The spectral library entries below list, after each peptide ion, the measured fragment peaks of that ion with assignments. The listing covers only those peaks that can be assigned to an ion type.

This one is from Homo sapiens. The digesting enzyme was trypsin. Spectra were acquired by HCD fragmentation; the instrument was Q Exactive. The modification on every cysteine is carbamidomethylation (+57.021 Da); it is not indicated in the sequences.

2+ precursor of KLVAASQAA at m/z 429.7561
- 698.42 = 0.65 b7
- 681.40 = 0.12 b7-17
- 680.41 = 0.13 b7-18
- 570.37 = 0.32 b6
- 552.35 = 0.31 b6-18
- 483.33 = 0.63 b5
- 412.29 = 0.28 b4
- 358.17 = 0.12 y4-18
- 341.26 = 0.23 b3
- 340.71 = 0.13 b7-18(2+)
- 287.13 = 0.16 int(ASQ)
- 276.68 = 0.19 b6-18(2+)
- 161.09 = 0.92 y2
- 101.07 = 0.73 Imm-Q
- 90.06 = 0.74 y1
- 86.10 = 0.58 Imm-L/I
- 84.08 = 1.00 Imm-K-17
- 84.05 = 0.88 Imm-Q-17
- 72.08 = 0.32 Imm-V
- 60.05 = 0.17 Imm-S
P(correct): 99%